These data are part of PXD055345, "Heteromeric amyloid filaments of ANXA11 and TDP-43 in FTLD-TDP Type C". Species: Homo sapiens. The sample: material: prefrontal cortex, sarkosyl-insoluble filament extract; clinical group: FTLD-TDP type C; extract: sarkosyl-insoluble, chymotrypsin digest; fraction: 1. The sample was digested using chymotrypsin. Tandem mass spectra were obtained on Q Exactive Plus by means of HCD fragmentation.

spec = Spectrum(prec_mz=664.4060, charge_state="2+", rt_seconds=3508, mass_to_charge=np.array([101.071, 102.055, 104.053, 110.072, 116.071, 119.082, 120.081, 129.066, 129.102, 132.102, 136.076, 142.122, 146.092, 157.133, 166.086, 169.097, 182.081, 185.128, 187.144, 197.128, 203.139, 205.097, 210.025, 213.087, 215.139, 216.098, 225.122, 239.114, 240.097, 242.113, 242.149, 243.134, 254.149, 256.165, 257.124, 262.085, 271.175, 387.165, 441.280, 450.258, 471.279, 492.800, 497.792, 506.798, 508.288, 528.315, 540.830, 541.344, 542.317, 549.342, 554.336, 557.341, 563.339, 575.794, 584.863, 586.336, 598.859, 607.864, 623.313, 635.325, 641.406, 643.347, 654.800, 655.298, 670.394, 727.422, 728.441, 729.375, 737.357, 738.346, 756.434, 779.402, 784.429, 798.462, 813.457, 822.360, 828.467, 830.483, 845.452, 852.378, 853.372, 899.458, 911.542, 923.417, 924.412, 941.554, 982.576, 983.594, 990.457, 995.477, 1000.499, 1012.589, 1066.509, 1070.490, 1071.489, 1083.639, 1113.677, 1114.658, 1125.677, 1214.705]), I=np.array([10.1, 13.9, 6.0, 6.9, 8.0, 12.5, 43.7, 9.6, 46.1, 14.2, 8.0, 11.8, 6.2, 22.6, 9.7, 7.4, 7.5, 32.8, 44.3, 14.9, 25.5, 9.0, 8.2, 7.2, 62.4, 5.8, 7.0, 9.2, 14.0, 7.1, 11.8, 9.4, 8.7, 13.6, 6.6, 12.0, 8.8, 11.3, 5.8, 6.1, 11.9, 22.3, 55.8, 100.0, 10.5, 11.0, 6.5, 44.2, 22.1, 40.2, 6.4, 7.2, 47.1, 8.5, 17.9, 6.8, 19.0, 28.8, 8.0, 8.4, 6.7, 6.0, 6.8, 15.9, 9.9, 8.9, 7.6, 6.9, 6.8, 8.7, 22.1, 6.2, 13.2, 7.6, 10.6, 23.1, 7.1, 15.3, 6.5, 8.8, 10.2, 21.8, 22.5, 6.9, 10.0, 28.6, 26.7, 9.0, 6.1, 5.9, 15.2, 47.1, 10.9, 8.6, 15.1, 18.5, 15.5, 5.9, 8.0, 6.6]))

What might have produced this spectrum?
#1 ITGASRGIGKAIAL, 99%

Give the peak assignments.
mz,ion
132.102,y1
185.128,y2-H2O
187.144,a2
197.128,b2-H2O
203.139,y2
215.139,b2
216.098,internal-GAS
254.149,b3-H2O
256.165,internal-AIA
441.280,y9-NH3 2+
471.279,b10 2+
497.792,b11-H2O 2+
506.798,b11 2+
554.336,b12-H2O 2+
557.341,y12 2+
563.339,b12 2+
586.336,b6
598.859,b13 2+
607.864,y13 2+
643.347,b7
728.441,a8
756.434,b8
813.457,b9
941.554,b10
1012.589,b11
1113.677,y12
1125.677,b12

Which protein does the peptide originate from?
Hydroxysteroid dehydrogenase-like protein 2 (HSDL2, Q6YN16), residues 15 to 28.

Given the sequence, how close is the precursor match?
Error -0.7 ppm vs. calculated m/z 664.4064.

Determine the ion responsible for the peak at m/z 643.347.
The ion observed at m/z 643.347 is b7. It represents the first 7 residues (ITGASRG), charge 1+.